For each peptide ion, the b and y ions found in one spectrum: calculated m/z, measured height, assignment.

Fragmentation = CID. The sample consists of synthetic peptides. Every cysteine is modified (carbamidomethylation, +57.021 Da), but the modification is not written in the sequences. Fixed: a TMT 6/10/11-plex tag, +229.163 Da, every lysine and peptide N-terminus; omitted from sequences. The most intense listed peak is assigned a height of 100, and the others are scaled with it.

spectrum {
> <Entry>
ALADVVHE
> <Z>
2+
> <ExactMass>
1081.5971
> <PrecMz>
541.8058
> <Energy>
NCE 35
285.119[40] [y2]
301.207[1] [b1]
384.188[4] [y3]
414.291[1] [b2]
468.279[42] [b7++]
483.256[15] [y4]
485.328[2] [b3]
600.355[34] [b4]
699.424[28] [b5]
798.492[100] [b6]
}

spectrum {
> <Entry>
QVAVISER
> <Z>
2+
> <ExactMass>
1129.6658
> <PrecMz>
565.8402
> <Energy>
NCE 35
175.119[26] [y1]
252.642[2] [y4++]
304.162[4] [y2]
358.229[62] [b1]
391.194[9] [y3]
457.297[37] [b2]
504.278[13] [y4]
528.334[52] [b3]
603.346[15] [y5]
627.403[100] [b4]
674.383[54] [y6]
740.487[75] [b5]
773.452[73] [y7]
827.519[26] [b6]
956.561[38] [b7]
}

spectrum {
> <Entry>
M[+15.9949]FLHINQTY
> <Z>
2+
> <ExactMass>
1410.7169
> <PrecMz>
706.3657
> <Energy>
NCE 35
283.129[2] [y2]
377.206[5] [b1]
387.712[19] [b4++]
411.187[4] [y3]
444.254[10] [b5++]
444.732[2] [y7++]
501.276[39] [b6++]
518.267[2] [y8++]
524.274[8] [b2]
525.230[13] [y4]
565.305[100] [b7++]
615.829[80] [b8++]
637.358[22] [b3]
638.314[12] [y5]
774.417[42] [b4]
775.373[28] [y6]
887.501[59] [b5]
888.457[22] [y7]
1001.544[19] [b6]
1035.526[7] [y8]
1129.603[2] [b7]
}

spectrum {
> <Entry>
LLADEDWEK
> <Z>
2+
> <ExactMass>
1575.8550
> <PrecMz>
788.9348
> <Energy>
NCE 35
343.254[25] [b1]
376.276[23] [y1]
456.338[19] [b2]
505.318[9] [y2]
527.375[13] [b3]
617.811[2] [y8++]
642.402[62] [b4]
691.398[100] [y3]
771.445[16] [b5]
806.425[13] [y4]
886.472[89] [b6]
935.467[45] [y5]
1050.494[17] [y6]
1072.551[8] [b7]
1121.531[24] [y7]
1201.594[18] [b8]
1234.615[25] [y8]
}